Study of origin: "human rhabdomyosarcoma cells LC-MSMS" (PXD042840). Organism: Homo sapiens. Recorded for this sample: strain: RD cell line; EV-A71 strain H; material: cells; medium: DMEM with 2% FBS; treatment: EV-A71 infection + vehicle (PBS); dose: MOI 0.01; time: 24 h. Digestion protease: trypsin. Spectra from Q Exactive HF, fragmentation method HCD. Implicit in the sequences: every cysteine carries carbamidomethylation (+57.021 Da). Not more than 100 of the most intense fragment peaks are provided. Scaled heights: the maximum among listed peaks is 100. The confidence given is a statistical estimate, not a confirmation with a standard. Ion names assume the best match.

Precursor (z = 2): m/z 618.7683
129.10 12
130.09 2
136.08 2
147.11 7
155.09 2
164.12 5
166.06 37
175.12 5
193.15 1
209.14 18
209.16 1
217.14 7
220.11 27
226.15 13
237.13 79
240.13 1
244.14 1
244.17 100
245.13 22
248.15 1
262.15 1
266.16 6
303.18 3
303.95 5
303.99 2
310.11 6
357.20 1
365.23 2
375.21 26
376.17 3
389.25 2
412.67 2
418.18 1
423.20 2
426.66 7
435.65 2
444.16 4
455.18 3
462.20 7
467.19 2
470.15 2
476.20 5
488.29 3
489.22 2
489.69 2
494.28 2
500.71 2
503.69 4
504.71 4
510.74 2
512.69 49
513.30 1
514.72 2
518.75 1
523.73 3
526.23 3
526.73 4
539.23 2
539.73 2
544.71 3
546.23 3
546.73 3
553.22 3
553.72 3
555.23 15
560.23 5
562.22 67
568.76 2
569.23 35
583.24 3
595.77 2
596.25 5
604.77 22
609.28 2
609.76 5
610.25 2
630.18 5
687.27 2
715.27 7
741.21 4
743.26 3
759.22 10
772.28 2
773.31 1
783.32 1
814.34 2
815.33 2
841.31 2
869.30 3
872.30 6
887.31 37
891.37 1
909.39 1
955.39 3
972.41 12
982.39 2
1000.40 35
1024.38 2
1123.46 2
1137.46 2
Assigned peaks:
| m/z | ion |
|---|---|
| 129.10 | y1-H2O |
| 130.09 | y1-NH3 |
| 136.08 | imm Y |
| 147.11 | y1 |
| 209.14 | a2 |
| 237.13 | b2 |
| 423.20 | b4 |
| 500.71 | y8 2+ |
| 609.76 | p-H2O 2+ |
| 610.25 | p-NH3 2+ |
| 814.34 | y6 |
| 982.39 | y8-H2O |
| 1000.40 | y8 |
Top hit: HVDAM[+15.9949]NEYNK [0.60]; VHDAM[+15.9949]NEYNK [0.05]